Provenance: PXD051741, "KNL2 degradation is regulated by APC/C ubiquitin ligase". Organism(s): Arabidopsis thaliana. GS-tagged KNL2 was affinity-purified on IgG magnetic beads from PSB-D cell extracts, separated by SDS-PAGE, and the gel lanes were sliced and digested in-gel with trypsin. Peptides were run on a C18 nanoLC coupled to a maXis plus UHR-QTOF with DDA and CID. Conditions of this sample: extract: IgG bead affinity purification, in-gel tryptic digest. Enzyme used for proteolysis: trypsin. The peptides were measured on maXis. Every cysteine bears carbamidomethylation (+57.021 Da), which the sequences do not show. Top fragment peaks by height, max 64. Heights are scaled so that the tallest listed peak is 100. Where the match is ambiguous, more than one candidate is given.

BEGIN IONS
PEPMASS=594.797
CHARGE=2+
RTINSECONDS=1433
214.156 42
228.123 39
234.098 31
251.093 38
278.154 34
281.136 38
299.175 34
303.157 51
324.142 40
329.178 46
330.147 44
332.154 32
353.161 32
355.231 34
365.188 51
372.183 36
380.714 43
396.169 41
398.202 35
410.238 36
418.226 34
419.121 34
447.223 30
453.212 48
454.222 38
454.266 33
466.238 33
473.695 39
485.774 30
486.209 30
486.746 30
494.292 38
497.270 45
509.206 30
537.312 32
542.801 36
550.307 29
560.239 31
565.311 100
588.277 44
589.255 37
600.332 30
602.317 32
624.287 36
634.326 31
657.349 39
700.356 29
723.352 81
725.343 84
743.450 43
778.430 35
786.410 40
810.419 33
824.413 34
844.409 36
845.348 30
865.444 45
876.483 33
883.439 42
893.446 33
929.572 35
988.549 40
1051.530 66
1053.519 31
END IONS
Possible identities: {"HGTGIVCVSMK": "99%"}
PTMs: only the fixed ones | Calculated mass: 1187.5791 Da | Matched intensity: 26% | Cleavages seen: 8 of 10 | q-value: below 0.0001 | Order taken from the database: G2-T3, M10-K11
Ion assignments:
  565.311 b6
  725.343 b7
  723.352 y6
  1051.530 y10
  365.188 y3
  624.287 y5
  824.413 b8
  278.154 y2
  466.238 b5
  893.446 y8
  353.161 b4
  537.312 a6
  447.223 y4-NH3